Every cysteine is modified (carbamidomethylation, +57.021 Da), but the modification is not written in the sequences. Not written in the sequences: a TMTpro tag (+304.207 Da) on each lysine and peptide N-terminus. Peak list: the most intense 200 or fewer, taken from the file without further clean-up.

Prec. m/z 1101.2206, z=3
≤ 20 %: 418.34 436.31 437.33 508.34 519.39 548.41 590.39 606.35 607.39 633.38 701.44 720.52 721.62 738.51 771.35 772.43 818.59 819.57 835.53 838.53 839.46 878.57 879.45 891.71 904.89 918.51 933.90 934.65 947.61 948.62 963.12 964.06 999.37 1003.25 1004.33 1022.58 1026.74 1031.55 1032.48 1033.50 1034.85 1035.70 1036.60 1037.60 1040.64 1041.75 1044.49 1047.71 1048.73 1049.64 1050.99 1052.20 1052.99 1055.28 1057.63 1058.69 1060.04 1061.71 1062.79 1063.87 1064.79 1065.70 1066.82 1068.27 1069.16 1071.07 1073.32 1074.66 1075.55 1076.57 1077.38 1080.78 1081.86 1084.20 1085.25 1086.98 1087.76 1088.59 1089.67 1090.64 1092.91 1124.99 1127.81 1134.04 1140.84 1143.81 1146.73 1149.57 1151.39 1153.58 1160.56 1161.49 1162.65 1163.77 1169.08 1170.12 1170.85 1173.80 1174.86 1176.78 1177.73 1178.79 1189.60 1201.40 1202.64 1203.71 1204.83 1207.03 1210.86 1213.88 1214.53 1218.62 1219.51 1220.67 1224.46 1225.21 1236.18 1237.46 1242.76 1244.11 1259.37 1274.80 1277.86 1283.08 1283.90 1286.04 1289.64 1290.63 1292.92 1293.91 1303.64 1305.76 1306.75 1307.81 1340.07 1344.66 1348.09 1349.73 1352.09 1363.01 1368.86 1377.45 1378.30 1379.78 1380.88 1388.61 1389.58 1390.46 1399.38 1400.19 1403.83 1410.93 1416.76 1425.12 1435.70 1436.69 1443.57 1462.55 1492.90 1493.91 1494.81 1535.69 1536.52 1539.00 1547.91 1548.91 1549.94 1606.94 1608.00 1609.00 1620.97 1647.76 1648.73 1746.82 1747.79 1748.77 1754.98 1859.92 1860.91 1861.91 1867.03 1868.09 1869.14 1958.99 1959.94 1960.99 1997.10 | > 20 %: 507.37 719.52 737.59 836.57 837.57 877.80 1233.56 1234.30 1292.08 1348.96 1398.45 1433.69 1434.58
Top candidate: ITAFVPN(deam)DGCLNFIEENDEVLVAGFGR
Match confidence: 0.45
Other candidates: ITAFVPNDGCLN(deam)FIEENDEVLVAGFGR (confidence 0.45)
The doubt is over which residue is modified.
Protein: Small ribosomal subunit protein uS12 (RPS23, P62266)
Taxon: Homo sapiens
Marked peaks (top candidate): 836.57 -> b5, 1398.45 -> b22(2+), 837.57 -> b5 13C, 1233.56 -> y22(2+), 877.80 -> b13(2+), 507.37 -> y5, 719.52 -> y7, 1348.96 -> b21(2+), 1292.08 -> b20(2+), 1433.69 -> b23(2+) or y26-H2O(2+), 737.59 -> b4, 436.31 -> y4, 606.35 -> y6, 508.34 -> y5 13C, 1242.76 -> b19(2+), 720.52 -> y7 13C, 1062.79 -> y10, 1283.08 -> y23(2+), 1305.76 -> y12, 1176.78 -> y11 or y21-NH3(2+), 1306.75 -> y12 13C, 607.39 -> y6 13C, 738.51 -> b4 13C, 1063.87 -> y10 13C, 1868.09 -> b14, 1754.98 -> b13, 590.39 -> b3, 1869.14 -> b14 13C, 1547.91 -> y14, 437.33 -> y4 13C, 947.61 -> y9, 1997.10 -> b15, 519.39 -> b2

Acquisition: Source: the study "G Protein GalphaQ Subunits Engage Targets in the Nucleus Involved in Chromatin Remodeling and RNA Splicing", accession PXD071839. The material is from Homo sapiens. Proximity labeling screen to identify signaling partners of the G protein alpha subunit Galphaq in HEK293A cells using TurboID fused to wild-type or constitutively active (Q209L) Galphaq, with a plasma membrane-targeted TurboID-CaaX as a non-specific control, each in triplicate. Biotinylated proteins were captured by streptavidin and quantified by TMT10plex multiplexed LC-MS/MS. Sample conditions: strain: HEK293A; material: cells; extract: streptavidin pulldown of biotinylated proteins; multiplexed conditions: Galphaq(Q209L)-TurboID, Galphaq(wild type)-TurboID, TurboID-CaaX control. The peptides result from digestion with trypsin. Spectra were recorded on Orbitrap Fusion using CID fragmentation. Fragment masses are of low resolution, good to about 0.5 m/z.